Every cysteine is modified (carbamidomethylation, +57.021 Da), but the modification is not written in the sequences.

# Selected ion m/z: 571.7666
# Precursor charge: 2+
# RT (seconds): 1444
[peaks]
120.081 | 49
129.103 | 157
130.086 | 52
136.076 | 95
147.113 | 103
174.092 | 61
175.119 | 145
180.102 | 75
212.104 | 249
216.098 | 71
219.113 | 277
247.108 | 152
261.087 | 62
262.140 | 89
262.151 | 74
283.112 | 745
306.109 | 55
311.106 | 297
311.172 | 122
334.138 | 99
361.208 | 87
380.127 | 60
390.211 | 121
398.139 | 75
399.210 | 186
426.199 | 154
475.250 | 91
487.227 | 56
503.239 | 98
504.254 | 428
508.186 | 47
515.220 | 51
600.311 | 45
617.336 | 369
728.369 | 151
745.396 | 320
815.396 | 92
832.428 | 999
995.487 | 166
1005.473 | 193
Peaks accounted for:
  175.119 y1 +R
  262.151 y2 +S
  390.211 y4 +GA
  504.254 y5 +N
  617.336 y6 +I
  745.396 y7 +Q
  832.428 y8 +S
  995.487 y9 +Y
  311.106 b2 +M[Oxidation]Y
  398.139 b3 +S
  487.227 y5-NH3
  600.311 y6-NH3
  728.369 y7-NH3
  815.396 y8-NH3
  247.108 b2-CH4SO
  334.138 b3-CH4SO
  380.127 b3-H2O
  508.186 b4-H2O
  283.112 a2
  216.098 internal-SQ
  136.076 imm Y
Hits:
1. M[Oxidation]YSQINGASR 0.99
Mods: oxidation on M1 | Precursor mass error: +0.0 ppm | Share of listed intensity explained: 68% | Bond coverage: 8 of 9 | Source protein: E3 ubiquitin/ISG15 ligase TRIM25 (TRIM25, Q14258) | Location: 209-218 | Organism: Homo sapiens | Precursor neutral mass: 1141.519 Da | Order not shown by the fragments: G7-A8

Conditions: Material from Homo sapiens was analysed. The fragments were produced by HCD.